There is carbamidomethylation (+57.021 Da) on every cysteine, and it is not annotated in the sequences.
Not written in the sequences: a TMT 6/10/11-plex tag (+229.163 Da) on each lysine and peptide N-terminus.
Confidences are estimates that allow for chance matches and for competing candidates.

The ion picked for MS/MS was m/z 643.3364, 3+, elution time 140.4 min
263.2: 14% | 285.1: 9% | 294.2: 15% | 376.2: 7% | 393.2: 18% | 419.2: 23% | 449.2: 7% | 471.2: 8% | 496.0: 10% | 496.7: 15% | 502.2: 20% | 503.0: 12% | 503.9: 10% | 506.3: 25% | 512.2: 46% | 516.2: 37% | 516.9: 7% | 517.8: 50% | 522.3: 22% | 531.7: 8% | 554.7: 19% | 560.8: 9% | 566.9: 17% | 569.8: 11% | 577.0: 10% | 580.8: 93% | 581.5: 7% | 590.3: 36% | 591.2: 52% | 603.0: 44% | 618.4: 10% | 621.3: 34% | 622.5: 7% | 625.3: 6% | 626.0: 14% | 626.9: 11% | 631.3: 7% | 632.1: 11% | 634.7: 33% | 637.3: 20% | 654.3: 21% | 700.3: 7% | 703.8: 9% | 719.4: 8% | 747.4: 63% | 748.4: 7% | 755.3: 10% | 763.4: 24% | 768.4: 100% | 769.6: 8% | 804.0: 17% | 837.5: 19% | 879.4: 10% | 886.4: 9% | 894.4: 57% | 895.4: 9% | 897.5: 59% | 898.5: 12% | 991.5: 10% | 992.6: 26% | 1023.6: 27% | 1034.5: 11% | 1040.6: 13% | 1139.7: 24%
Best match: AGLFEFHEFVEAFR
Est. probability: 99%
PTMs: only the fixed ones | Monoisotopic mass: 1926.9831 Da | Mass error: +2.2 ppm | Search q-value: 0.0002 | Source protein: CBL-interacting serine/threonine-protein kinase 15 (PAPYR_2777, A0ABQ8UP48) | Position in protein: 496-509 | Taxon: Paratrimastix pyriformis | Neutral mass: 1926.987 Da
What each peak is: 376.2 is y3-17; 393.2 is y3; 449.2 is y7^2+; 471.2 is b3; 516.2 is b7^2+; 517.8 is y8^2+; 522.3 is y4; 580.8 is b8^2+; 591.2 is y9^2+; 618.4 is b4; 621.3 is y5; 622.5 is y5 M+1; 637.3 is parent-18^3+; 654.3 is b9^2+; 703.8 is b10^2+; 719.4 is a5; 747.4 is b5; 748.4 is b5 M+1; 768.4 is y6; 769.6 is y6 M+1; 804.0 is b12^2+; 879.4 is y7-18; 894.4 is b6; 895.4 is b6 M+1; 897.5 is y7; 898.5 is y7 M+1; 1034.5 is y8

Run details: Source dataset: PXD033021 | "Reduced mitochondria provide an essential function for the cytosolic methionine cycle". Sample: Paratrimastix pyriformis. The protein sample was treated with trypsin for digestion. Acquired on Orbitrap Fusion with CID. Fragment tolerance: 0.5 m/z.